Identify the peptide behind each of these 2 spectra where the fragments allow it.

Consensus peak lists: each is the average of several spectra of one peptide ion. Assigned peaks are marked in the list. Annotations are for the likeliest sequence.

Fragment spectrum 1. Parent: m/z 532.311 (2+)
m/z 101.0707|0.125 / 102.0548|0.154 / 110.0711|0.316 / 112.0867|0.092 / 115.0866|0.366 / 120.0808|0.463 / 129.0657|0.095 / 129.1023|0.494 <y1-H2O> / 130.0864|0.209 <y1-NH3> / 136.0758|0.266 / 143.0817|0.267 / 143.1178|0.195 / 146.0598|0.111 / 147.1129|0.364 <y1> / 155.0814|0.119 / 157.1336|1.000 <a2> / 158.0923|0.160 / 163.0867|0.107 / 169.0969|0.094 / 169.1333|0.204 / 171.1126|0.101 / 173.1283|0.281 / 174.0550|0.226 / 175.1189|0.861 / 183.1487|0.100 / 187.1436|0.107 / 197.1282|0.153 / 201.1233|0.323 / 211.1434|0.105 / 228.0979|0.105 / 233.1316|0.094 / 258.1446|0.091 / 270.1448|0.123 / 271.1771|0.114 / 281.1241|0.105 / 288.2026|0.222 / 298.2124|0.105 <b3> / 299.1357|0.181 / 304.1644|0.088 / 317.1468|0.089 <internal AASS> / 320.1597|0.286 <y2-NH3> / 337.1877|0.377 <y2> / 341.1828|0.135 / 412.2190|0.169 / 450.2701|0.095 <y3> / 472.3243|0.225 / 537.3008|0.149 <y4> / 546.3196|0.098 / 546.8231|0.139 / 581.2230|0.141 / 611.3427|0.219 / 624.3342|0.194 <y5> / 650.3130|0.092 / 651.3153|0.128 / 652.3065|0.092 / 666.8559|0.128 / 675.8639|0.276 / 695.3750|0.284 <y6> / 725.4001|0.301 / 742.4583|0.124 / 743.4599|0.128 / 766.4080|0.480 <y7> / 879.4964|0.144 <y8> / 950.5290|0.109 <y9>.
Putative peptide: LAIAASSLW[Trp->Kynurenin]K
How sure: confident, 99%
Runners-up: none found
Formula: C49H82N12O14; Backbone bonds with an ion: 9 of 9

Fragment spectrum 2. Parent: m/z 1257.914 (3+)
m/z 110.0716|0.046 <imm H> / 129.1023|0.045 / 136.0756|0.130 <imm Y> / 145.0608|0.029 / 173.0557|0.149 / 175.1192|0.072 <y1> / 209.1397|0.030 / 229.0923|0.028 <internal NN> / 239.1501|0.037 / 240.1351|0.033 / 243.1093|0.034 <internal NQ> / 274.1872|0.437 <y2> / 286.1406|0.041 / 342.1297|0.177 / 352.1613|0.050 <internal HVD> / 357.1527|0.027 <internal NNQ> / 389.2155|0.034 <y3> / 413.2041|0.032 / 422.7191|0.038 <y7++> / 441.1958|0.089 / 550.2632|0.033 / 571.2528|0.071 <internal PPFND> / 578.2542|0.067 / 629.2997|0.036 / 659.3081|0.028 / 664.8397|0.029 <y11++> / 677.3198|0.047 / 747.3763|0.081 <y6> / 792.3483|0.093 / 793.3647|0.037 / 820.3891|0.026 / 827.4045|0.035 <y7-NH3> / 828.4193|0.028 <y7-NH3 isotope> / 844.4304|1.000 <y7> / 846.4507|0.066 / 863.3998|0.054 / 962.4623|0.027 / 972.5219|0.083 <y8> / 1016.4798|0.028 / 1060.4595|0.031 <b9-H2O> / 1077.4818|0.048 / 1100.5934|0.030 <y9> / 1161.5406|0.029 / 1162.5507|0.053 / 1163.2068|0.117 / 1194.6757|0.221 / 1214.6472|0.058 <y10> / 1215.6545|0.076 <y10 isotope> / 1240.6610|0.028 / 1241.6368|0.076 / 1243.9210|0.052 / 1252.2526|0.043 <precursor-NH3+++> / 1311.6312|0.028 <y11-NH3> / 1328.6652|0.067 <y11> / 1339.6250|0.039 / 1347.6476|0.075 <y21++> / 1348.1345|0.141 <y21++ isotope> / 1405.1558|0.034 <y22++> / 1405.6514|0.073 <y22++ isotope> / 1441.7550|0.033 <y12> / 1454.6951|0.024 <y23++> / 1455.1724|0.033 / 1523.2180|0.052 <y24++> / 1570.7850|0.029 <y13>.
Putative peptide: EIPDE[Carboxy]VHVDPYLC[Carbamidomethyl]TYYYEINNQKPPFNDVR
How sure: tentative, 55%
Runners-up: E[Carboxy]IPDEVHVDPYLC[Carbamidomethyl]TYYYEINNQKPPFNDVR, tentative, 40%
The doubt is over which residue is modified.

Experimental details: Taxon: Escherichia coli. MS/MS fragmentation: HCD.